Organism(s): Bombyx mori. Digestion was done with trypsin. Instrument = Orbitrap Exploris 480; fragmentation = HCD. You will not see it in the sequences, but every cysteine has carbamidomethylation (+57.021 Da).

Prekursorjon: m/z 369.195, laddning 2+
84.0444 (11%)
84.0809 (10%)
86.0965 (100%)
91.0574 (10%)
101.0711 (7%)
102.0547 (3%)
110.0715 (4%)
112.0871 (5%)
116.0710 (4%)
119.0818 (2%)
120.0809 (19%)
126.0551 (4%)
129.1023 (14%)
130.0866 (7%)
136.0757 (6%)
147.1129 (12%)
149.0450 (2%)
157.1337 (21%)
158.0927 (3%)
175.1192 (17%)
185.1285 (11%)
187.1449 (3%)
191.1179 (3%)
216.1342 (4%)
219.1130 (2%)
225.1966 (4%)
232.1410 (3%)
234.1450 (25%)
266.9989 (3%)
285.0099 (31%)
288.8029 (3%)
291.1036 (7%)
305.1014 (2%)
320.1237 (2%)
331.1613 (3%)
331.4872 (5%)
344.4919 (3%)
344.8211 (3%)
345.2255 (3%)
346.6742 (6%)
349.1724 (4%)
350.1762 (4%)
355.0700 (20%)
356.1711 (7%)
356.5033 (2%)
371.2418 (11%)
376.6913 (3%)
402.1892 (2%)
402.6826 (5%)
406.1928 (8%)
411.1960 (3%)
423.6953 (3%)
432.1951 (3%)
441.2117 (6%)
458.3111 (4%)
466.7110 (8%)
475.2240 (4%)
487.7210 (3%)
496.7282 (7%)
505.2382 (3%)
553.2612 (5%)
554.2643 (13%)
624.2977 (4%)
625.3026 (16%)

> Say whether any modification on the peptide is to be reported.
None.

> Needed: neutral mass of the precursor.
The neutral mass is 736.375 Da, from (m/z − 1.00728) × 2.

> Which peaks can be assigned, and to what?
y1 147.1129
y2 234.1450
y3 349.1724
y4 406.1928
y5 553.2612
y6 624.2977
b2 185.1285
y1-H2O 129.1023
y1-NH3 130.0866
y2-H2O 216.1342
y3-H2O 331.1613
a2 157.1337
int(AF-CO) 191.1179
int(AF) 219.1130
int(FGD) 320.1237
imm(K-NH3) 84.0809
imm(L/I) 86.0965
imm(F) 120.0809

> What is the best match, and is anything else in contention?
1) IAFGDSK	high, 99%

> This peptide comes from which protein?
Low molecular mass lipoprotein PBMHP-6 (P09334), residues 131 to 137 (not unique: other genes encoding it, 2).

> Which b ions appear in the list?
b2.

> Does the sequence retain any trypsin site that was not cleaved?
No site was missed.